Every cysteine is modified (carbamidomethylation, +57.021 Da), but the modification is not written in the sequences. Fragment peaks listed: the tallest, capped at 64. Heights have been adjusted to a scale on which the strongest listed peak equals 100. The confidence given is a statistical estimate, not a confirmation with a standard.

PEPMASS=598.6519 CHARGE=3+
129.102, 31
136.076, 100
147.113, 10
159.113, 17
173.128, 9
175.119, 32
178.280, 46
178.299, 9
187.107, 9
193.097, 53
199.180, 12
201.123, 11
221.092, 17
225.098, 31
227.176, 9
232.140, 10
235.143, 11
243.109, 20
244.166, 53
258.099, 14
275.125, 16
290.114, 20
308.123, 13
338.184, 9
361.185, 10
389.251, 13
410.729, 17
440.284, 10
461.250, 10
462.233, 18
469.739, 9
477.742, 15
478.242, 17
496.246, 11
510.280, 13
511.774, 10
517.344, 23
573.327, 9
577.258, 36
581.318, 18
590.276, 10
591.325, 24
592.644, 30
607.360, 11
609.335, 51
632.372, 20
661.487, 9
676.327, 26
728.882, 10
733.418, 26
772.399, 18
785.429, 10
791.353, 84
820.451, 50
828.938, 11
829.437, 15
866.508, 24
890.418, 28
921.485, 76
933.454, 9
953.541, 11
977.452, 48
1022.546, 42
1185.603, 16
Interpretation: HSLGTLYTTSTDKTIR 99%
PTMs: none | Formula: C77H128N22O27 | Mass error: +1.1 ppm | Bond coverage: 13 of 15 | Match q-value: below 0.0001 | Measured neutral mass: 1792.934 Da | Residues the ladder does not order: G4-T5, T14-I15
Fragment ions: 136.076 Imm-Y, 173.128 internal-SL-CO, 175.119 y1+, 201.123 internal-SL, 225.098 b2+, 338.184 b3+, 389.251 y3+, 410.729 y7++, 461.250 y8++, 478.242 b5-H2O+, 496.246 b5+, 511.774 y9++, 517.344 y4+, 591.325 b6-H2O+, 592.644 parent-H2O+++, 609.335 b6+, 632.372 y5+, 728.882 y13++, 733.418 y6+, 772.399 b7+, 785.429 y14++, 820.451 y7+, 828.938 y15++, 829.437 y15++ M+1, 921.485 y8+, 1022.546 y9+, 1185.603 y10+

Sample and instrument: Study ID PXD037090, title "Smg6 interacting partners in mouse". The sample was taken from Mus musculus. Conditions of this sample: material: chromatoid body from testis; genotype: Smg6 germ-cell conditional knockout (Ngn3-Cre); extract: DDX4 immunoprecipitation (chromatoid body isolation). Digestion of the proteins employed trypsin. Instrument: LTQ Orbitrap Elite (fragmentation by HCD).